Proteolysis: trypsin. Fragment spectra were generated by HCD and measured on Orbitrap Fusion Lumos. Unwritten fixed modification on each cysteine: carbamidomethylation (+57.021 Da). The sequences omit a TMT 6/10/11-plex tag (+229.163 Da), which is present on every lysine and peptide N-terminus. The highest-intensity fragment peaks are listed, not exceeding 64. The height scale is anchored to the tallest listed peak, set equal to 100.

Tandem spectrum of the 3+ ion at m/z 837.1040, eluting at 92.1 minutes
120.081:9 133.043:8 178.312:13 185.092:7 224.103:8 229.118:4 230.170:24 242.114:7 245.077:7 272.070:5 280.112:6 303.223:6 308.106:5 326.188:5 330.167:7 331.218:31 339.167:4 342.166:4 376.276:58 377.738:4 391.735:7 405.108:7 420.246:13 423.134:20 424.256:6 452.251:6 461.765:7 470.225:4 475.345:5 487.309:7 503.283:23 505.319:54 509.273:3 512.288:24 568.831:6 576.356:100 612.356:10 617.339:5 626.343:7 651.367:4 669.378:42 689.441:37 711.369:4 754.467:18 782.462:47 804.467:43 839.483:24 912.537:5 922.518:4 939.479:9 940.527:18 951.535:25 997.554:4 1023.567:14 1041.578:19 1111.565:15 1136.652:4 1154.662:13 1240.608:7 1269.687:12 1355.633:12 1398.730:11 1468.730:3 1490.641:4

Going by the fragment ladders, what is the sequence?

Precursor m/z 837.1040 at 3+ works out to 2508.290 Da neutral mass.

y series, reading in from the C-terminus, initial value water plus a proton (19.018):
y1 376.276: +357.258 = K(+229.16)
y2 505.319: +129.043 = E
y3 576.356: +71.037 = A
y4 689.441: +113.085 = L/I
y5 804.467: +115.026 = D
y6 951.535: +147.068 = F
y7 1111.565: +160.030 = C(+57.02)
y8 1240.608: +129.043 = E
y9 1355.633: +115.025 = D
y10 1468.730: +113.097 = L/I
From the last y ion up to MH+: 1040.57 = unidentified residues

Start at 1.007 (a proton) and follow the b series from the N-terminus:
b1 331.218: +330.211 = T with the terminal +229.16
b ion 612.356: +281.138 = unidentified residues
b ion 669.378: +57.022 = G
b ion 782.462: +113.084 = L/I
b ion 839.483: +57.021 = G
b ion 940.527: +101.044 = T
b ion 1041.578: +101.051 = T
b ion 1154.662: +113.084 = L/I
b ion 1269.687: +115.025 = D
b ion 1398.730: +129.043 = E

Partial sequence: T<281.138>GLGTTLDECFDLAEK. Each L may be isoleucine.

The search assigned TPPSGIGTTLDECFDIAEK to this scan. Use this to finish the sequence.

281.138 = PPS (calculated 281.138)
The whole peptide comes to 2508.282 Da, against 2508.290 measured.

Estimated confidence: 99%
Fragment assignments:
imm F 120.081
imm C(cam) 133.043
int PS 185.092
int PSG-H2O 224.103
int LD 229.118
whole tag 230.170
int PSG 242.114
int DE 245.077
int CF-CO 280.112
a1 303.223
int CF 308.106
int TLD 330.167
b1 331.218
int PPSG 339.167
y1 376.276
int DEC 405.108
int CFD 423.134
int PPSGI 452.251
y2-H2O 487.309
y2 505.319
int PPSGIG 509.273
y3 576.356
b4 612.356
b5-H2O 651.367
b5 669.378
y4 689.441
a6 754.467
b6 782.462
y5 804.467
b7 839.483
a8 912.537
b8-H2O 922.518
b8 940.527
y6 951.535
b9-H2O 1023.567
b9 1041.578
y7 1111.565
b10-H2O 1136.652
b10 1154.662
y8 1240.608
b11 1269.687
y9 1355.633
b12 1398.730
y10 1468.730